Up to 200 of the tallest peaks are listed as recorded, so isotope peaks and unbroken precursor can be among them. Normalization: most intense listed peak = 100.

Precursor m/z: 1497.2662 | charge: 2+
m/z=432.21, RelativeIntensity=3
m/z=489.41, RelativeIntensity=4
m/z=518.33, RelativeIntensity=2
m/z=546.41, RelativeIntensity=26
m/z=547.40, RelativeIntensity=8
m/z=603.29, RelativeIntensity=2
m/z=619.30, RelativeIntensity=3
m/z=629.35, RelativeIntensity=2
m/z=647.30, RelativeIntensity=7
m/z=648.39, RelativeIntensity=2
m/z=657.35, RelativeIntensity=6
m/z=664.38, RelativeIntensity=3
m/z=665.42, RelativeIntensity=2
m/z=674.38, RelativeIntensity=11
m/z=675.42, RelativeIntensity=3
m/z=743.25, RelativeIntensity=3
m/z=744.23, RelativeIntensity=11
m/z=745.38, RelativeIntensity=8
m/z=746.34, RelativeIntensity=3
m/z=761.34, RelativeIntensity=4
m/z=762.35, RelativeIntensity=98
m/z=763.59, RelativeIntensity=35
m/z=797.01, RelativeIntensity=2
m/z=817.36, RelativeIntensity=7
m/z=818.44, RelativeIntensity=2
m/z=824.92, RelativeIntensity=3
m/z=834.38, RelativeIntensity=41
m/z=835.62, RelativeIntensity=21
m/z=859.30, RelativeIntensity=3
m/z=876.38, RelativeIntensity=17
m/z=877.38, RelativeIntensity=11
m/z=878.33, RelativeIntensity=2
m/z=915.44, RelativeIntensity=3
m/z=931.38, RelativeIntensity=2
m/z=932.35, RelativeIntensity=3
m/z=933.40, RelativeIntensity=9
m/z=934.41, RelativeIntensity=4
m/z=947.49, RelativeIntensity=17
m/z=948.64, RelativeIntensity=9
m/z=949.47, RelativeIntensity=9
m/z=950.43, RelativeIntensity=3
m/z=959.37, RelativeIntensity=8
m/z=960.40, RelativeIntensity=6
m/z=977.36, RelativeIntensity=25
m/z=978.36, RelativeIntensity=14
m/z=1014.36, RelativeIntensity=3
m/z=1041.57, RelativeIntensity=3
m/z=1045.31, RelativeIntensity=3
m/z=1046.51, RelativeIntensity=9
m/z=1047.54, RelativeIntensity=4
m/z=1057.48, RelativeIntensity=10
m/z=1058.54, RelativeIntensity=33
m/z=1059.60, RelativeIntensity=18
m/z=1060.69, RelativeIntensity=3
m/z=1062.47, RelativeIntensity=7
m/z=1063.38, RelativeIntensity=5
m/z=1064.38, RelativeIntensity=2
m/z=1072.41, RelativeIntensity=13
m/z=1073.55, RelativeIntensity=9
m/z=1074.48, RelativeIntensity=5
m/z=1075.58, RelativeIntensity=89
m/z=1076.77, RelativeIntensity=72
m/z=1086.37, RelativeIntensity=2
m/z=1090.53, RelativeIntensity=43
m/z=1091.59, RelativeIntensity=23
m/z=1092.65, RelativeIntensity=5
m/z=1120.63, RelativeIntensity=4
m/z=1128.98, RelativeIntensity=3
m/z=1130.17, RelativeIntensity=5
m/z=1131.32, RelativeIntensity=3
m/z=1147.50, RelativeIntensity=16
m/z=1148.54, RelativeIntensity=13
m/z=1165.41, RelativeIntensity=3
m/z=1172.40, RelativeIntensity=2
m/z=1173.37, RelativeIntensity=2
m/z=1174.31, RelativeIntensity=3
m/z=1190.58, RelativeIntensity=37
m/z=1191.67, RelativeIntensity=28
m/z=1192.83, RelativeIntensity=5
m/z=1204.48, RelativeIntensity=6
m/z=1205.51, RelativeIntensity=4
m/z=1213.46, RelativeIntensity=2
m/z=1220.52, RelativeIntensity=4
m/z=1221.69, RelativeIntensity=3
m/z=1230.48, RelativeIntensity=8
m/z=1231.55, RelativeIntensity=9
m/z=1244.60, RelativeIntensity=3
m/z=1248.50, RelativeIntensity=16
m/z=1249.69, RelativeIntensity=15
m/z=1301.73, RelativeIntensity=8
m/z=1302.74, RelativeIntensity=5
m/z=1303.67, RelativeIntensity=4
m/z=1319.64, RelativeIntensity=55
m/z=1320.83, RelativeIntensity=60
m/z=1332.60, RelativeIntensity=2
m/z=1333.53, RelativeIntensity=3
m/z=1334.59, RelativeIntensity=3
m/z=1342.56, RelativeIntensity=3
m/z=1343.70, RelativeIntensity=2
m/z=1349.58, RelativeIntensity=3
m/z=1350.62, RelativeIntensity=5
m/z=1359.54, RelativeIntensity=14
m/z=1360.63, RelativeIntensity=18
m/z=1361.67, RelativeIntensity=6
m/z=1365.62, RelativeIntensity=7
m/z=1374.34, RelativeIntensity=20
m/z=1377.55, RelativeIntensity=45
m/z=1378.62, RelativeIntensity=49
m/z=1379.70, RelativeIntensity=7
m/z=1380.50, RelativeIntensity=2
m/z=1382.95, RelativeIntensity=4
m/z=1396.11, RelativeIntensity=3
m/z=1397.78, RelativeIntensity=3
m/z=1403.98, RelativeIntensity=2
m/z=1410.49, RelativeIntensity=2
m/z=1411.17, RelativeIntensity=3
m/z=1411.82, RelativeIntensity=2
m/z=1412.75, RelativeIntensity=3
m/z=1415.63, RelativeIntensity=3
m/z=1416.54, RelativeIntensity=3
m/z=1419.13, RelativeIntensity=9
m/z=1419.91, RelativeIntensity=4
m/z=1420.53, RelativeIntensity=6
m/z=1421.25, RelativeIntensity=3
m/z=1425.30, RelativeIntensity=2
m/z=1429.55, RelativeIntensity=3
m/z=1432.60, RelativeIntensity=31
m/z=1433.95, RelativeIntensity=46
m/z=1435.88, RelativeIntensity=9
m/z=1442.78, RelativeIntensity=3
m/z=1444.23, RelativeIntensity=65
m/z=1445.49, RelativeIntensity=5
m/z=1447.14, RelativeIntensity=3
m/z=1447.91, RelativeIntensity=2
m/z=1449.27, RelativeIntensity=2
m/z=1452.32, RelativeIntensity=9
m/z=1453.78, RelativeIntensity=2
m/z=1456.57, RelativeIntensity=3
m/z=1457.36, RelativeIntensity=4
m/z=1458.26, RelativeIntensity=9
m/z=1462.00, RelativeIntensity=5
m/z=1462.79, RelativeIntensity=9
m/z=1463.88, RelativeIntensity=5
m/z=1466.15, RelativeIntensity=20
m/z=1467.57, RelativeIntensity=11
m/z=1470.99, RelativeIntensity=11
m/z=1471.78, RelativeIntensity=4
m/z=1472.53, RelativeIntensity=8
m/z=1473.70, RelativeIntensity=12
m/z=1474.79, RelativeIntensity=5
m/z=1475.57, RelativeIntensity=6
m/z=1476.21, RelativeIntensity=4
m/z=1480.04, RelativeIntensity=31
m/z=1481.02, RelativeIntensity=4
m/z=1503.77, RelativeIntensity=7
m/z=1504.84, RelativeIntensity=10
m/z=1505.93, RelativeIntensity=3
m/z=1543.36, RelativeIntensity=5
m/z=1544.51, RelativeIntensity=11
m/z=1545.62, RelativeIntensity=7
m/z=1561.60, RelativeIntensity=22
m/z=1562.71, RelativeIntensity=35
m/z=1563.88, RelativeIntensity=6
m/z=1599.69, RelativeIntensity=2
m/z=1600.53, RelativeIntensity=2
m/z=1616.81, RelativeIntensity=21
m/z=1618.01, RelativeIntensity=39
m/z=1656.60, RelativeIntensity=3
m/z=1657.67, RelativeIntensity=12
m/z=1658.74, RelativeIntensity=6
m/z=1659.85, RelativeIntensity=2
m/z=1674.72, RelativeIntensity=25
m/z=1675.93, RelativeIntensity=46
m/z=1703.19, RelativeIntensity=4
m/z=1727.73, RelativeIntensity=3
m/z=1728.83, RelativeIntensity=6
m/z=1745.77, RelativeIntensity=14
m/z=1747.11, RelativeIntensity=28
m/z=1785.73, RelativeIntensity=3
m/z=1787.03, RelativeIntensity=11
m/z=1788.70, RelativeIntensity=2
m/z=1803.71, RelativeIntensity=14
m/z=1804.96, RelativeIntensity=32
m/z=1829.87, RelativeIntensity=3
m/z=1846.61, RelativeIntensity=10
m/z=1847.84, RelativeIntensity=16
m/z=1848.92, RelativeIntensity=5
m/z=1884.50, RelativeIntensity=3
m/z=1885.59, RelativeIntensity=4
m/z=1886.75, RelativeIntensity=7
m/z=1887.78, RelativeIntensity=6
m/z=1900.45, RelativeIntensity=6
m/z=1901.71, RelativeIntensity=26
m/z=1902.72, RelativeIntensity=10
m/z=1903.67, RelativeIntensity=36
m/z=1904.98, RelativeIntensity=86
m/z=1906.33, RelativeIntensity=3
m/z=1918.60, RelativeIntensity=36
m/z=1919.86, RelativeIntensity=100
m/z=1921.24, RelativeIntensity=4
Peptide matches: {"(tmt)-W(ox)NTDNTLGTEIAIEDQIC(cam)QGLK(tmt)": 0.70}
Fragment annotation: 762.35 b4, 1075.58 y7, 1076.77 y7 isotope, 1319.64 y9, 1377.55 b10, 1090.53 b7, 834.38 y5, 1190.58 y8, 1058.54 y7-NH3, 1432.60 y10, 1191.67 y8 isotope, 546.41 y3, 1674.72 b13, 977.36 b6, 1091.59 b7 isotope, 1561.60 b12, 1616.81 y12, 1360.63 b10-NH3, 1059.60 y7-NH3 isotope, 947.49 y6, 876.38 b5, 1147.50 b8, 1248.50 b9, 1249.69 b9 isotope, 1803.71 b14, 1359.54 b10-H2O, 1745.77 y13, 978.36 b6 isotope, 1148.54 b8 isotope, 1072.41 b7-H2O, 1473.70 b11-NH3, 1657.67 b13-NH3, 744.23 b4-H2O, 877.38 b5 isotope, 674.38 y4, 1057.48 y7-H2O, 1073.55 b7-H2O isotope, 949.47 a6, 948.64 y6 isotope, 1231.55 b9-NH3, 959.37 b6-H2O, 1230.48 b9-H2O, 547.40 y3 isotope, 647.30 b3, 1503.77 y11, 1062.47 a7, 817.36 y5-NH3, 1658.74 b13-NH3 isotope, 657.35 y4-NH3, 1361.67 b10-NH3 isotope, 1728.83 y13-NH3, 1474.79 b11-NH3 isotope, 489.41 y2, 1220.52 a9, 1785.73 b14-H2O, 675.42 y4 isotope, 1349.58 a10, 1415.63 y10-NH3, 1829.87 y14-NH3, 432.21 b1, 1416.54 y10-NH3 isotope, 619.30 a3, 859.30 b5-NH3, 648.39 b3 isotope, 818.44 y5-NH3 isotope, 629.35 b3-H2O

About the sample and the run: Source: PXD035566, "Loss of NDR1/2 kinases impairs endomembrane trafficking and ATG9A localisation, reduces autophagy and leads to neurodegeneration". Species of origin: Mus musculus. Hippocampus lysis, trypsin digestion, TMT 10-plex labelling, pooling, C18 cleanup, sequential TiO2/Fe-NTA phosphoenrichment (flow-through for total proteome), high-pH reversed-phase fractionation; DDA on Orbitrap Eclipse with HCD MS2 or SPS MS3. Enzyme used for proteolysis: trypsin. Acquired on Orbitrap Eclipse with CID. Fragment m/z values are accurate only to about 0.5.